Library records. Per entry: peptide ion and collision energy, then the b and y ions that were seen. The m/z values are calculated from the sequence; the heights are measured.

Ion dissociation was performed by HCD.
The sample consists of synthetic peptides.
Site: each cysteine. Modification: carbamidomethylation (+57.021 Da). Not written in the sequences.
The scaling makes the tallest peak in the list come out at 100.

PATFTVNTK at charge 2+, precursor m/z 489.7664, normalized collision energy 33
<pre>
147.113(28.8%) [y1]
169.097(100.0%) [b2]
248.160(26.1%) [y2]
270.145(28.6%) [b3]
355.198(3.5%) [y6²⁺]
362.203(66.9%) [y3]
417.213(4.2%) [b4]
461.272(33.6%) [y4]
518.261(6.6%) [b5]
562.320(52.5%) [y5]
617.329(1.6%) [b6]
709.388(43.8%) [y6]
731.372(6.3%) [b7]
810.436(97.0%) [y7]
881.473(77.9%) [y8]
</pre>

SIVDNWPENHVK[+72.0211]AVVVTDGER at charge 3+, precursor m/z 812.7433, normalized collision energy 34
<pre>
175.119(29.4%) [y1]
181.095(1.3%) [y3²⁺]
201.123(64.1%) [b2]
300.192(9.7%) [b3]
361.183(58.5%) [y3]
415.219(5.8%) [b4]
476.210(5.5%) [y4]
529.262(3.1%) [b5]
577.258(27.4%) [y5]
676.326(26.1%) [y6]
691.375(9.3%) [y12²⁺]
715.341(5.2%) [b6]
748.397(9.2%) [y13²⁺]
775.394(30.8%) [y7]
812.918(13.0%) [y14²⁺]
861.444(100.0%) [y15²⁺]
874.463(24.6%) [y8]
945.500(42.4%) [y9]
954.484(17.4%) [y16²⁺]
1011.506(6.6%) [y17²⁺]
1069.019(13.1%) [y18²⁺]
1118.553(7.7%) [y19²⁺]
1145.616(66.1%) [y10]
1192.538(4.4%) [b10]
1244.684(25.0%) [y11]
1291.607(2.8%) [b11]
1381.743(11.1%) [y12]
1495.786(6.6%) [y13]
1721.882(9.5%) [y15]
</pre>

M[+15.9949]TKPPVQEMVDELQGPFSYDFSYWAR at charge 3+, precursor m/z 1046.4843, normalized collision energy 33
<pre>
175.119(100.0%) [y1]
246.156(13.0%) [y2]
464.234(20.6%) [b8²⁺]
595.299(17.7%) [y4]
682.331(17.4%) [y5]
812.365(15.7%) [y13²⁺]
829.399(45.9%) [y6]
927.460(13.2%) [b8]
944.426(19.4%) [y7]
1107.489(15.5%) [y8]
1194.521(22.5%) [y9]
1438.643(21.7%) [y11]
1495.664(58.2%) [y12]
</pre>